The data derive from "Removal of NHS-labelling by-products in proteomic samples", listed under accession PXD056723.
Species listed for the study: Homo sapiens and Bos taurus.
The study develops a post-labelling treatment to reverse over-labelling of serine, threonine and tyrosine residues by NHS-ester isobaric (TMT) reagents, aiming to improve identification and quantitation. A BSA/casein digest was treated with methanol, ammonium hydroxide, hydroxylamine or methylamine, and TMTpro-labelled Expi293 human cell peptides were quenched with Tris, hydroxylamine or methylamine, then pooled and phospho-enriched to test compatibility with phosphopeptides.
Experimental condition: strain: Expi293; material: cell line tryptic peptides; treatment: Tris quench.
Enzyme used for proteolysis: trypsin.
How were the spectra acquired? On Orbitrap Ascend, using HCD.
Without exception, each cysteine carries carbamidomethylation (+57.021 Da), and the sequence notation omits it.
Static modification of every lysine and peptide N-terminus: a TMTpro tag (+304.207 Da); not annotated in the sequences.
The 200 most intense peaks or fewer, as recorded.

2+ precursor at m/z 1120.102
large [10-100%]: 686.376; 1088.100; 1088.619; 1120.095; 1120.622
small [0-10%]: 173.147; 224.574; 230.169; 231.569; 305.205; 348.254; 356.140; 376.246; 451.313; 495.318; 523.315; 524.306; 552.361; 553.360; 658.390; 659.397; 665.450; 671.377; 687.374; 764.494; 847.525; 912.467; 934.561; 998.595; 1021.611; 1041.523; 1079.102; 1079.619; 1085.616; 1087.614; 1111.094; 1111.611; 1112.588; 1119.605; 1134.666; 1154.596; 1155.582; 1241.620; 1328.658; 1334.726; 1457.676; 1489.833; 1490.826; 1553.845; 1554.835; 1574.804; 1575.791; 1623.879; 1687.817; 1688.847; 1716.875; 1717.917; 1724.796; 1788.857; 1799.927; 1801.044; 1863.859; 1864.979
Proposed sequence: AFYPEEISSM(ox)VLTK
Assignment confidence: almost certain, 99%
Mods: oxidation on M10 | Monoisotopic mass: 2238.2103 Da | Intensity explained: 68% | Bond coverage: 11 of 13 | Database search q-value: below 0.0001
Assigned peaks:
451.31: y1
552.36: y2
665.45: y3
998.60: y6
1085.62: y7
1553.85: y11
1716.88: y12
376.25: b1
523.32: b2
686.38: b3
912.47: b5
1041.52: b6
1154.60: b7
1241.62: b8
1328.66: b9
1574.80: b11
1687.82: b12
1788.86: b13
1021.61: y7-64
1489.83: y11-64
1457.68: b10-18
348.25: a1
495.32: a2
658.39: a3
1088.10: prec-64(2+)
1111.09: prec-18(2+)
1111.61: prec-17(2+)
1120.10: prec(2+)
356.14: PEE internal
553.36: y2+i
659.40: a3+i
687.37: b3+i
1490.83: y11-64+i
1554.84: y11+i